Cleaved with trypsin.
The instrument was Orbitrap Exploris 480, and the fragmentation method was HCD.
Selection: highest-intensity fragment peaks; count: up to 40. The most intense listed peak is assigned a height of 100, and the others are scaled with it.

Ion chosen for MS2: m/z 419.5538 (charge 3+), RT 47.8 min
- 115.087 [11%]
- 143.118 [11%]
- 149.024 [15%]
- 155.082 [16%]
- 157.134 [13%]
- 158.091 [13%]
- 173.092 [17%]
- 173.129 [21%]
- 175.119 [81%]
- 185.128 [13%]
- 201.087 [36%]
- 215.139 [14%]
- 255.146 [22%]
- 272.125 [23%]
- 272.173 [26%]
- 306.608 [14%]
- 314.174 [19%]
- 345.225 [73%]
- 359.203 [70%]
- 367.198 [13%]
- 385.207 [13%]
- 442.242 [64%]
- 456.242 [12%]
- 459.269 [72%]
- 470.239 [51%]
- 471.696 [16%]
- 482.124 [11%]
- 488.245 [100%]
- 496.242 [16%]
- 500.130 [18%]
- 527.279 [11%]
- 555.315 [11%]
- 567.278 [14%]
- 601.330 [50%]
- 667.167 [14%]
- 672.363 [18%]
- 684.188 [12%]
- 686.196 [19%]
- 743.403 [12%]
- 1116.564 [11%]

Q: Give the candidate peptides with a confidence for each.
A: EALAEAALESPR - 0.99

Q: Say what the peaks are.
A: 488.245 y4, 175.119 y1, 359.203 y3, 470.239 y4-H2O, 601.330 y5, 201.087 b2, 272.173 y2, 272.125 int AEA, 255.146 y2-NH3, 314.174 b3, 672.363 y6, 173.092 a2, 496.242 b5-H2O, 567.278 b6-H2O, 367.198 b4-H2O, 185.128 int AL, 385.207 b4, 158.091 y1-NH3, 157.134 int AL-CO, 743.403 y7

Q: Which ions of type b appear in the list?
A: b2, b3 and b4.

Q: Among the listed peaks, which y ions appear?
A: y1, y2, y3, y4, y5, y6 and y7.

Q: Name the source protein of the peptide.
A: Na(+)/H(+) exchange regulatory cofactor NHE-RF1 (NHERF1, O14745), residues 271 to 282.